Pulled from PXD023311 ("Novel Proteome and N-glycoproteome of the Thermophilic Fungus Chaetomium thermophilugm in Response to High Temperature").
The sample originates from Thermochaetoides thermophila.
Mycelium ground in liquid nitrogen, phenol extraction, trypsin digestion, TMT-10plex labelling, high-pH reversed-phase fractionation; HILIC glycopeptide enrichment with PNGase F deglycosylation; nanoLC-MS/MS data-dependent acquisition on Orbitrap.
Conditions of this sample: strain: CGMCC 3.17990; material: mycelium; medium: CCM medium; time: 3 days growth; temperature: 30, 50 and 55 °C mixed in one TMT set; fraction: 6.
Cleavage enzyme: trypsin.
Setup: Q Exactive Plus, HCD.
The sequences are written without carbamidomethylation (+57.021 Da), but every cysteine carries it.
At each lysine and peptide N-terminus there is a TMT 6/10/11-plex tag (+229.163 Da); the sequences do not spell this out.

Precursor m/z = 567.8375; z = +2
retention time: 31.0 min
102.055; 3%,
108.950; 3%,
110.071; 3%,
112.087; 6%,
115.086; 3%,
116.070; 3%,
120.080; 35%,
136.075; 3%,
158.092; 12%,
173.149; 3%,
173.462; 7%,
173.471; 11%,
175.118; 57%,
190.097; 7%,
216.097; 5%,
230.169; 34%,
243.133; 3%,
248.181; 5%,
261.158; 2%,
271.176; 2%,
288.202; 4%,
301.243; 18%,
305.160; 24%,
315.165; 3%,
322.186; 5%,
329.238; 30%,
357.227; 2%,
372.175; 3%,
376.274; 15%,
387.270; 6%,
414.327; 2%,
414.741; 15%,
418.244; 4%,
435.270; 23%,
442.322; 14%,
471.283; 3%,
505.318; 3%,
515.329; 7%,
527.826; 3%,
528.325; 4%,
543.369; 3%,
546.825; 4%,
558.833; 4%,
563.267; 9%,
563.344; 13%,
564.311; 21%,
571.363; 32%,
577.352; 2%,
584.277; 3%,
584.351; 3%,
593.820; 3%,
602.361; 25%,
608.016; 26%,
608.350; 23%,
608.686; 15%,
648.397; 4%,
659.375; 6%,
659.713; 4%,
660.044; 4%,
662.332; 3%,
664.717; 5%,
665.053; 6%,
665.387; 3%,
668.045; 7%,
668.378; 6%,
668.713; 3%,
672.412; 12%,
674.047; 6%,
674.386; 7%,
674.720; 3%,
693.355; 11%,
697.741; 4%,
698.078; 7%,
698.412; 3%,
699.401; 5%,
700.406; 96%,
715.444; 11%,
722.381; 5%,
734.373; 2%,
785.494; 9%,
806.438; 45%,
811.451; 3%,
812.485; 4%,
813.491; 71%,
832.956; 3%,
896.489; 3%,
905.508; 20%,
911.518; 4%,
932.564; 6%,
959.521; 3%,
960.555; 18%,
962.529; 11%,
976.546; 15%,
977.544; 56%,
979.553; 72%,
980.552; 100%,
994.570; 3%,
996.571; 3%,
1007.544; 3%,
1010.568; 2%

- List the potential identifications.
  VIEELFR 99%

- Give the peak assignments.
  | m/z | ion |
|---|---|
| 102.06 | immonium E |
| 112.09 | immonium R-NH3 |
| 120.08 | immonium F |
| 158.09 | y1-NH3 |
| 175.12 | y1 |
| 230.17 | intact tag |
| 243.13 | int IE |
| 261.16 | int LF |
| 301.24 | a1 |
| 305.16 | y2-NH3 |
| 322.19 | y2 |
| 329.24 | b1 |
| 372.18 | int IEE |
| 414.33 | a2 |
| 418.24 | y3-NH3 |
| 435.27 | y3 |
| 442.32 | b2 |
| 543.37 | a3 |
| 558.83 | parent-H2O²⁺ |
| 564.31 | y4 |
| 571.36 | b3 |
| 672.41 | a4 |
| 693.36 | y5 |
| 700.41 | b4 |
| 785.49 | a5 |
| 806.44 | y6 |
| 813.49 | b5 |
| 932.56 | a6 |
| 960.56 | b6 |
Further peaks fit a co-eluting peptide: VLRDDILALGASRPDPTVISQVIR [z=5] - y2 288.20, y3 387.27, y4 515.33, y5 602.36, y6 715.44